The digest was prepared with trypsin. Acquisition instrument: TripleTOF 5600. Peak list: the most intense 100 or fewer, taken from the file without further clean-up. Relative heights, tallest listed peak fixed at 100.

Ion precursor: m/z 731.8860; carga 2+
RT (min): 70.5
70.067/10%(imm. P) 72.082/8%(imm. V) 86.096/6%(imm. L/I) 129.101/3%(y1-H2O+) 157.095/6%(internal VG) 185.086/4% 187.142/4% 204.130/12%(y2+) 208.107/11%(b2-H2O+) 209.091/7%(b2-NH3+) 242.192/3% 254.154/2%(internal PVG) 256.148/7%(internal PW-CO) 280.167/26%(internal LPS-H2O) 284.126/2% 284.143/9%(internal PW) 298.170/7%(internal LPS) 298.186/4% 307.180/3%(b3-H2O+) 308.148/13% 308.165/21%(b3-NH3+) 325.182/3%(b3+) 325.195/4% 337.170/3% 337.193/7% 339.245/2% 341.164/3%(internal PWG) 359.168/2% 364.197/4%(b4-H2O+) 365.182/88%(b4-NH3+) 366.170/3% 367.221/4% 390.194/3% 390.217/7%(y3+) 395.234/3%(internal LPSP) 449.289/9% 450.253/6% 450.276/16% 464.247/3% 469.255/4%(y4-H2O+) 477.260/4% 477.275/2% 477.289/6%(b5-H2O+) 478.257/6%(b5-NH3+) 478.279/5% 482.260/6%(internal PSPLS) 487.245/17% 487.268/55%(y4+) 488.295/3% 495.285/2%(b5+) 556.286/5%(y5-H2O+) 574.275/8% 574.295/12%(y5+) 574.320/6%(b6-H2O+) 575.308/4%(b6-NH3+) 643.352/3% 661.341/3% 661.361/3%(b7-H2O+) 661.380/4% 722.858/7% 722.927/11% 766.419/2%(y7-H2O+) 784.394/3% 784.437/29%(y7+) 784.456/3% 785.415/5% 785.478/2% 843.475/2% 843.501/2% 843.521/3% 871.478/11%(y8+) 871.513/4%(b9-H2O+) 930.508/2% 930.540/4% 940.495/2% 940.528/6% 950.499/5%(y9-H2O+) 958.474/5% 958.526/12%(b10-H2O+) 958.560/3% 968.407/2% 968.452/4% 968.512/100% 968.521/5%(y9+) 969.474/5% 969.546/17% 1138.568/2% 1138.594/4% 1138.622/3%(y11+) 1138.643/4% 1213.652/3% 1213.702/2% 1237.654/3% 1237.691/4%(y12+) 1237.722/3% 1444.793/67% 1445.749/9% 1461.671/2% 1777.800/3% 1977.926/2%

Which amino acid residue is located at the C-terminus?
Lysine, i.e. K.

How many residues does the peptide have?
14 residues in total.

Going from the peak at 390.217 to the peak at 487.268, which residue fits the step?
The gap equals 97.051 and corresponds to proline (P), which has a residue mass of 97.053.

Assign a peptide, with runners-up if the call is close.
  QPVGLPSPLSPWGK (prob. 99%)

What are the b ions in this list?
b3 and b5.

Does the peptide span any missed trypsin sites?
Count: 0.